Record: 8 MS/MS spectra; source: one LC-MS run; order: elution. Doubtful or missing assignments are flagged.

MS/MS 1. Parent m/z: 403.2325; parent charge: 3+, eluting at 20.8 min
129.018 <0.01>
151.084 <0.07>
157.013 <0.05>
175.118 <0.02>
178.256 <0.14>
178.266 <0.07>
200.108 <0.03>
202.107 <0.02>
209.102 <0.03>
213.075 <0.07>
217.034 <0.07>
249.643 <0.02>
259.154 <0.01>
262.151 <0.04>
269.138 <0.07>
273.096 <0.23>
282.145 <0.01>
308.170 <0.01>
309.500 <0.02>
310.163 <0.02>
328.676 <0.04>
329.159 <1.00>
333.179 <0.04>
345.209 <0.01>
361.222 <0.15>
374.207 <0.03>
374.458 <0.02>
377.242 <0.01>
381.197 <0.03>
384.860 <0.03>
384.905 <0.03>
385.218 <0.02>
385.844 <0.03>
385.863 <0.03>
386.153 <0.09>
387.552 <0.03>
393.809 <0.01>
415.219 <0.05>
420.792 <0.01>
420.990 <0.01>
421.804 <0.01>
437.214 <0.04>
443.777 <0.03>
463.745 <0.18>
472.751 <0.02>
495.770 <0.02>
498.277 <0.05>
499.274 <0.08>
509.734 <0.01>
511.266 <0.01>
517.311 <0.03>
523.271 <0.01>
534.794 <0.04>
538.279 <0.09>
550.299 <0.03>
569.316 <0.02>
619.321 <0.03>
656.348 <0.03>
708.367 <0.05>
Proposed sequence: no confident match

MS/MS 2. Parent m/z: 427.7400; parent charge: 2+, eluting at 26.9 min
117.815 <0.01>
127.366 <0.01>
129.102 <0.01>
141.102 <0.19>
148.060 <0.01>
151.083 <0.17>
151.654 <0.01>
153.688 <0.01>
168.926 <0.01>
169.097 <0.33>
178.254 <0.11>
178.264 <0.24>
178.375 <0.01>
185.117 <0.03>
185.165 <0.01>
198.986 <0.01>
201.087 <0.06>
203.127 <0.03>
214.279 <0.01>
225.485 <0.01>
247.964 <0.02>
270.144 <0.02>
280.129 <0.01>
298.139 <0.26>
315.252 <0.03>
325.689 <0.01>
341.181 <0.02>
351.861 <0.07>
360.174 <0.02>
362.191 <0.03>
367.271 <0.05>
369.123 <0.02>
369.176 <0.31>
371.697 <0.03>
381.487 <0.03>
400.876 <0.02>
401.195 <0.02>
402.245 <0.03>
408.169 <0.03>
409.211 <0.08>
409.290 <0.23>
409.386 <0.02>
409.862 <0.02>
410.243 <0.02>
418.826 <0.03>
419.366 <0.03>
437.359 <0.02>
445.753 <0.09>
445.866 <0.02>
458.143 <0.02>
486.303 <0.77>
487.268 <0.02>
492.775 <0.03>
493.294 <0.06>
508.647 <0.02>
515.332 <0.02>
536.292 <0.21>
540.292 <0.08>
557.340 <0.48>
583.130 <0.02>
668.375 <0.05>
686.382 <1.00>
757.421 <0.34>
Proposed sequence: PAEAPRTL, 0.95
What each peak is: 486.303 y4; 557.340 y5; 686.382 y6; 757.421 y7; 169.097 b2; 298.139 b3; 369.176 b4; 362.191 b7^2; 668.375 y6-18; 280.129 b3-18; 141.102 a2; 270.144 a3; 341.181 a4; 201.087 int(AE)

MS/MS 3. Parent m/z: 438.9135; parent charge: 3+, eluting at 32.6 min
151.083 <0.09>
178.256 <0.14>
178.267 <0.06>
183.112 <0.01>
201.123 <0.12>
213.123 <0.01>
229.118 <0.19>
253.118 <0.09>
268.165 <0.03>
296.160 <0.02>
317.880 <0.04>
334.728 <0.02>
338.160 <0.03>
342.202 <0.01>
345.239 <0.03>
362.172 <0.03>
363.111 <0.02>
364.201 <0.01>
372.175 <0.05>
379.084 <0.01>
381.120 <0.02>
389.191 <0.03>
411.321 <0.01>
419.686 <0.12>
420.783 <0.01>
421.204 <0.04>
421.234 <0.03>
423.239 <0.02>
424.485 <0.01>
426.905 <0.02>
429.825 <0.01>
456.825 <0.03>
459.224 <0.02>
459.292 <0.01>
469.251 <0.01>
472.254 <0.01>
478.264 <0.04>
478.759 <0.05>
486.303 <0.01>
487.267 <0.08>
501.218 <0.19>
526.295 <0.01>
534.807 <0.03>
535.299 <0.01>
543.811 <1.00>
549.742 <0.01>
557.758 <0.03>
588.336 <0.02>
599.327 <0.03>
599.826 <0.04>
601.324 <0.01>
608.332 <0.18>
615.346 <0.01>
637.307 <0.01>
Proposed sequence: unknown

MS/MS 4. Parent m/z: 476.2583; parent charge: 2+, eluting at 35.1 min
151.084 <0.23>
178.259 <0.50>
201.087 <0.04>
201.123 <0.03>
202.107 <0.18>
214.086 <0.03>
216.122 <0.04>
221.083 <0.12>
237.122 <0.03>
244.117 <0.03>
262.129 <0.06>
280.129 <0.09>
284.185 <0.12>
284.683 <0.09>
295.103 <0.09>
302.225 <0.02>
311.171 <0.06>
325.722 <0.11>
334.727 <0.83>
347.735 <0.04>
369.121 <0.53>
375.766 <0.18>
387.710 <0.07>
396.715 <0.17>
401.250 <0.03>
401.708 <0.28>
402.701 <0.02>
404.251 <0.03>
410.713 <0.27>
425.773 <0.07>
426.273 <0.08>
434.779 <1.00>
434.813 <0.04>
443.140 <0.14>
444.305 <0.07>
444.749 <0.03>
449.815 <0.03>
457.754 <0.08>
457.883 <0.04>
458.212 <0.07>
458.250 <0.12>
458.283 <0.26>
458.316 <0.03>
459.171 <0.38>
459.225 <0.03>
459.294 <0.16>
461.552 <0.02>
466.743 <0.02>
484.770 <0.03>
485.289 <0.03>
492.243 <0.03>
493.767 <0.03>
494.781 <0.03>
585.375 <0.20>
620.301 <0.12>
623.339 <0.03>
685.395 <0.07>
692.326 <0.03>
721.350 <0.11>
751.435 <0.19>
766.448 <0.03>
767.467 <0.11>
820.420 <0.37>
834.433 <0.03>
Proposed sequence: AEKYQTVI, 0.90
What each peak is: 623.339 y5; 751.435 y6; 201.087 b2; 492.243 b4; 620.301 b5; 721.350 b6; 820.420 b7; 410.713 b7^2; 311.171 b3-18; 401.708 b7-18^2

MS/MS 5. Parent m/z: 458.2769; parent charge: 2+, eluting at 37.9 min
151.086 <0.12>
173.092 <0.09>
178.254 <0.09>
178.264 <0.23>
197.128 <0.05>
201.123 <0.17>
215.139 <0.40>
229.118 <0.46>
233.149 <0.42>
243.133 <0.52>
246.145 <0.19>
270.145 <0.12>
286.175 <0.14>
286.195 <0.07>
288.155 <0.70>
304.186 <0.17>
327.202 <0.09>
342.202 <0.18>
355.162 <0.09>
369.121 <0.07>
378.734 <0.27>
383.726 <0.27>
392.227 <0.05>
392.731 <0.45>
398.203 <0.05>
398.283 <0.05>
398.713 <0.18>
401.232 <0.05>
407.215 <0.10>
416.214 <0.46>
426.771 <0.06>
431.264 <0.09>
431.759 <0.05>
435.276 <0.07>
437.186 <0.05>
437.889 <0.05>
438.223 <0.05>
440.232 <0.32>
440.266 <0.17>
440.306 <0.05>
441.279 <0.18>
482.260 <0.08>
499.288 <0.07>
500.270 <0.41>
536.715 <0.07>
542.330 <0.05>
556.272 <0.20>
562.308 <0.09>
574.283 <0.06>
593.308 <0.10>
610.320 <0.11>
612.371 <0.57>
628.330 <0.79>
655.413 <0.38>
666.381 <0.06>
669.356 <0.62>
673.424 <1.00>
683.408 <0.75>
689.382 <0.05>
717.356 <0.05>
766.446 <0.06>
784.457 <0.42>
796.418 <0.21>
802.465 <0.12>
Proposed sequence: LEKQIATL, 0.90
What each peak is: 233.149 y2; 304.186 y3; 673.424 y6; 802.465 y7; 243.133 b2; 499.288 b4; 612.371 b5; 683.408 b6; 784.457 b7; 392.731 b7^2; 286.175 y3-18; 655.413 y6-18; 482.260 b4-17; 666.381 b6-17; 766.446 b7-18; 383.726 b7-18^2; 215.139 a2; 173.092 int(AT); 441.279 int(KQIA)

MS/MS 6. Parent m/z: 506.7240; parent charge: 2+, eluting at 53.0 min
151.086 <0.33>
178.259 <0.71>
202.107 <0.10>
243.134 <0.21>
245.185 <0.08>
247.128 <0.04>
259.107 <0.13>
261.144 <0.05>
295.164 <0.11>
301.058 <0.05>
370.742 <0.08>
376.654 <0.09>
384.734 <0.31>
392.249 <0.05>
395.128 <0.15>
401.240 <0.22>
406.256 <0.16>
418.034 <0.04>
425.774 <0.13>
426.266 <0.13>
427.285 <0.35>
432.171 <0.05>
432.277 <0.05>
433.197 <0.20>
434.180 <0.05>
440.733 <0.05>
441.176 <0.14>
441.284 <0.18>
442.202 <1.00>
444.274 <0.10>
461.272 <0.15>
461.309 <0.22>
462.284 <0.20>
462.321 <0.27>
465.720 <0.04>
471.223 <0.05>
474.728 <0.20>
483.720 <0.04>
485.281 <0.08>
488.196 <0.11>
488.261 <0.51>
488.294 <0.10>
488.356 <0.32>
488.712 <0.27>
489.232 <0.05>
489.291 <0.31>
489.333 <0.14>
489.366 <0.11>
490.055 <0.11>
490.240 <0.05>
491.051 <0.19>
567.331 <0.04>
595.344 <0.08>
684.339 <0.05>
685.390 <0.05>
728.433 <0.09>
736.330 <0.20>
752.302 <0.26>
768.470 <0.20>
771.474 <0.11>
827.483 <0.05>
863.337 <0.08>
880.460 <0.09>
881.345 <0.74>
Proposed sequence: [+42.0106]-SFGRDM[+15.9949]EL, 0.90
What each peak is: 261.144 y2; 736.330 y6; 442.202 y7^2; 490.240 b4; 752.302 b6; 376.654 b6^2; 881.345 b7; 441.176 b7^2; 243.134 y2-18; 433.197 y7-18^2; 259.107 b2-18; 863.337 b7-18; 432.171 b7-18^2

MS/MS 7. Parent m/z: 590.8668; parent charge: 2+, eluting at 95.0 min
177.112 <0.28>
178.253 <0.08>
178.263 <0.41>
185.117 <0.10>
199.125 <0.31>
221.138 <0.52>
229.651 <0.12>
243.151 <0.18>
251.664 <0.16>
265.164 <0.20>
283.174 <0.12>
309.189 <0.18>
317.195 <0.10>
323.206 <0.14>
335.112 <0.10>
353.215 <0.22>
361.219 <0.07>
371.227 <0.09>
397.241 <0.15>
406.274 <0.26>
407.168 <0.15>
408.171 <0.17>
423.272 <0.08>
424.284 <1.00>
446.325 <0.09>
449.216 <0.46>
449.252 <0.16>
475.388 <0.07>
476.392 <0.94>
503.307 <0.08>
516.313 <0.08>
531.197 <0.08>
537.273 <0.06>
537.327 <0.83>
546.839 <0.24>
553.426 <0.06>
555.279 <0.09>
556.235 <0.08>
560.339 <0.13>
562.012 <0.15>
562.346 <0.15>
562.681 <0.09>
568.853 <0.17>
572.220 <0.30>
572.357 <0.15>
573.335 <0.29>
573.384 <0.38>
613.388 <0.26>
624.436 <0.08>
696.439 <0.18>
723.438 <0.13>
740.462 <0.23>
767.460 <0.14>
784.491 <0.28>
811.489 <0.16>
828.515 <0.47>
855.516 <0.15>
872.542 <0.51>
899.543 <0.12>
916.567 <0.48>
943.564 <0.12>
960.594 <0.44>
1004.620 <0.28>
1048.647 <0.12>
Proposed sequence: unassigned

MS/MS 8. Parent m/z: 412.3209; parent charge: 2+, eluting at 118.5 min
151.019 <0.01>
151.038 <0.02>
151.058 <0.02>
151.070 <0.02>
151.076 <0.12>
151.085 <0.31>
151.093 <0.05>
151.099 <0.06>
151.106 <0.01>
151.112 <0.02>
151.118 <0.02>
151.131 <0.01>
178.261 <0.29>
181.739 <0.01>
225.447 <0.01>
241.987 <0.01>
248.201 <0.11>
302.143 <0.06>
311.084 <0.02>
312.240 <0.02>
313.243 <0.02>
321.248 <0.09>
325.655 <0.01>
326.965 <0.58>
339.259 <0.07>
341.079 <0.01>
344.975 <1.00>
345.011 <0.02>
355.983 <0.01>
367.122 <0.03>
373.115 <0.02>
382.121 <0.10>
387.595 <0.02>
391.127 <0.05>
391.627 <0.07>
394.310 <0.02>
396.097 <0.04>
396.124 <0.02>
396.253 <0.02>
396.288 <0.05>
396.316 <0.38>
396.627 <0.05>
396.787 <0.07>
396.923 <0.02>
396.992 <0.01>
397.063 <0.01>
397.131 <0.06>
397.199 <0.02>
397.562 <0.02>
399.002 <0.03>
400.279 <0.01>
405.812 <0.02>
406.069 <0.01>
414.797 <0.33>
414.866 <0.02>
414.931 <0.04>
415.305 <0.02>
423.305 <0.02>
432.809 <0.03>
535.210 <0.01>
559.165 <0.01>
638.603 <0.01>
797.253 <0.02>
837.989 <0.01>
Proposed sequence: no reliable match

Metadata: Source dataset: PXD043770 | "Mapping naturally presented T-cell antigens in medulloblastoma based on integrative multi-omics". The sample originates from Homo sapiens. Experimental condition: material: brain tumor tissue; clinical group: medulloblastoma; extract: HLA class I immunoprecipitation (W6/32). No protease step here; the peptides were measured undigested. Spectra were acquired by CID fragmentation; the instrument was Orbitrap Fusion Lumos.